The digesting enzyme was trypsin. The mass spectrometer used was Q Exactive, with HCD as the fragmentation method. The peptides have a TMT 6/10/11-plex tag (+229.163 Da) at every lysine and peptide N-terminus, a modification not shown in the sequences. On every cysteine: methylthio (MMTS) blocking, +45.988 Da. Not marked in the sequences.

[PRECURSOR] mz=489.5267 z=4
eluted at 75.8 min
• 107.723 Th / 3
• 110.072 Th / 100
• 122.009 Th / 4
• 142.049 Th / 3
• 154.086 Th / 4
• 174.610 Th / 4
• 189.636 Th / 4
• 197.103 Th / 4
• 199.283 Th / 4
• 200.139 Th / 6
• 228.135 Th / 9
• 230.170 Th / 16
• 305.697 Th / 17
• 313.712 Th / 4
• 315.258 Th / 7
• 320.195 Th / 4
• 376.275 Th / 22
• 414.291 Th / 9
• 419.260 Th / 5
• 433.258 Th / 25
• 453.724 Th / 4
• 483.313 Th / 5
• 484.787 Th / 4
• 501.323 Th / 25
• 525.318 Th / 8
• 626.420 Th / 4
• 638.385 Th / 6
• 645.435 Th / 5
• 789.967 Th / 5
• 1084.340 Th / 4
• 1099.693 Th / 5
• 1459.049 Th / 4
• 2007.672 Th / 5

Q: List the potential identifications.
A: LASHLNLAMCHLK 99%

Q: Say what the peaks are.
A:
- y1, 376.275
- y3, 626.420
- y3^2, 313.712
- b2, 414.291
- b3, 501.323
- b4, 638.385
- b6^2, 433.258
- b8^2, 525.318
- b3-18, 483.313
- a1, 315.258
- internal LN-28, 200.139
- internal LN, 228.135
- immonium H, 110.072
- tag ion, 230.170

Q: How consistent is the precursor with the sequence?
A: Taking 489.5253 as the calculated m/z, the error equals +2.9 ppm.

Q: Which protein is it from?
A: Peptidyl-prolyl cis-trans isomerase FKBP4 (FKBP4, P27124), residues 319 to 331.